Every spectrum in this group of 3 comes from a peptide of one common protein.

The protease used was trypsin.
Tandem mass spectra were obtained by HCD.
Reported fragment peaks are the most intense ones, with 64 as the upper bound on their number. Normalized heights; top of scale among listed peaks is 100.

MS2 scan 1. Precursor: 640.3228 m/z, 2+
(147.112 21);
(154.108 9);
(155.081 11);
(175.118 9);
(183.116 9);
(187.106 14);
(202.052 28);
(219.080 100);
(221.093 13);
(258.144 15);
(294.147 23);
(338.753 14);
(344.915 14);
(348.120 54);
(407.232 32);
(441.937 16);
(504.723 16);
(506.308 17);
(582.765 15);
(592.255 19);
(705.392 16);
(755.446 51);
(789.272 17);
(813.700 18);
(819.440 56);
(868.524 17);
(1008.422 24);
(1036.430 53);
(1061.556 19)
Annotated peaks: y1 +K = 147.11, y2 +M[Oxidation] = 294.15, y3 +I = 407.23, y4 +V = 506.31, y6 +AQ = 705.39, y7 +N = 819.44, y9 +EI = 1061.56, b2 +AM[Oxidation] = 219.08, b3 +E = 348.12, y8-CH4SO = 868.52, b2-CH4SO = 155.08
Peptide: AM[Oxidation]EINAQVIM[Oxidation]K
Estimated confidence: firm

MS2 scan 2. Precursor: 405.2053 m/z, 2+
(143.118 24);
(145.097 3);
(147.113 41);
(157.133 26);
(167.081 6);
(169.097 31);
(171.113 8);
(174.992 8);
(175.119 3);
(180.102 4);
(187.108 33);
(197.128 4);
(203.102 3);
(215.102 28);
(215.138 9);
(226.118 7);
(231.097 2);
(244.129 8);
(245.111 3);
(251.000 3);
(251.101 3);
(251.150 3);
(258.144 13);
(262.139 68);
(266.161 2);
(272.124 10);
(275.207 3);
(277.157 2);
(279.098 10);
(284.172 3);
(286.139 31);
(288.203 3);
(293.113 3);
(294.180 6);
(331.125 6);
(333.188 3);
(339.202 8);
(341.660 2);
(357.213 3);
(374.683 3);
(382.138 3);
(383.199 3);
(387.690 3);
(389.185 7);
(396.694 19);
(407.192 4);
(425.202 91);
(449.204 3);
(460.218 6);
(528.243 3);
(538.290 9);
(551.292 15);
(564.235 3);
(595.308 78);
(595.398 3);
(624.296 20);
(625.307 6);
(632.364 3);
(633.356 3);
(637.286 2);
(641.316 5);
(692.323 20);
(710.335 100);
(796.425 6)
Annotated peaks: y1 +K = 147.11, y2 +D = 262.14, y3 +Y = 425.20, y4 +I = 538.29, y5 +G = 595.31, y6 +D = 710.34, b2 +VD = 215.10, b3 +G = 272.12, y2-NH3 = 245.11, y3-H2O = 407.19, y6-H2O = 692.32, a2 = 187.11, a3 = 244.13, precursor-NH3²⁺ = 396.69, internal GI-CO = 143.12, internal GI = 171.11, internal YD-CO = 251.10, internal IY = 277.16, internal YD = 279.10, internal DGI = 286.14, internal DGIY = 449.20
Peptide: VDGIYDK
Estimated confidence: firm

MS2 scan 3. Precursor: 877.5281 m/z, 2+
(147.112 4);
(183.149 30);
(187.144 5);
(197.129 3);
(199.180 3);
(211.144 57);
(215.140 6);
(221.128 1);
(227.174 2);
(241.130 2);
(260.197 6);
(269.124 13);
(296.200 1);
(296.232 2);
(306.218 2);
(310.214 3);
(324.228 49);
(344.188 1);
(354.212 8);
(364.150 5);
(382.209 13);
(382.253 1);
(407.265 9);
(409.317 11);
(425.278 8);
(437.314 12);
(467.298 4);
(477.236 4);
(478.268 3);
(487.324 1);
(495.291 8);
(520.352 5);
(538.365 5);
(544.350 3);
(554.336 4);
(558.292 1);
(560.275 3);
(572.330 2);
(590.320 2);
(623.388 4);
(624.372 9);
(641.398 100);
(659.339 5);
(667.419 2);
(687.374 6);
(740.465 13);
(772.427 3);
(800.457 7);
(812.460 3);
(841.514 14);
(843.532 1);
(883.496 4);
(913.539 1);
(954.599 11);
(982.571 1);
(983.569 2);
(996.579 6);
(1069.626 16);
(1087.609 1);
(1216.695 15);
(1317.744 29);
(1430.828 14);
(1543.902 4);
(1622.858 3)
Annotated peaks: y1 +K = 147.11, y2 +L = 260.20, y4 +NI = 487.32, y5 +G = 544.35, y6 +P = 641.40, y7 +V = 740.47, y8 +T = 841.51, y9 +L = 954.60, y10 +D = 1069.63, y11 +F = 1216.70, y12 +T = 1317.74, y13 +I = 1430.83, y14 +I = 1543.90, b2 +LP = 211.14, b3 +I = 324.23, b4 +I = 437.31, b5 +T = 538.37, b7 +FD = 800.46, b8 +L = 913.54, y6-NH3 = 624.37, b3-H2O = 306.22, b5-H2O = 520.35, b6-H2O = 667.42, b9-H2O = 996.58, a2 = 183.15, a3 = 296.23, a4 = 409.32, internal IT-CO = 187.14, internal VP = 197.13, internal II-CO = 199.18, internal IT = 215.14, internal II = 227.17, internal PGN = 269.12, internal TFD = 364.15, internal PGNI = 382.21, internal PIIT = 425.28, internal ITFD = 477.24, internal PGNIL = 495.29, internal PIITFD = 687.37
Peptide: LPIITFDLTVPGNILK
Estimated confidence: firm

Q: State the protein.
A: Uridylate kinase (pyrH, Q6MGY5, Bdellovibrio bacteriovorus).

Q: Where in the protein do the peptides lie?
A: AMEINAQVIMK (150-160), VDGIYDK (164-170), LPIITFDLTVPGNILK (210-225).

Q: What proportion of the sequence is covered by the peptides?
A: A total of 34 of 237 residues (14%).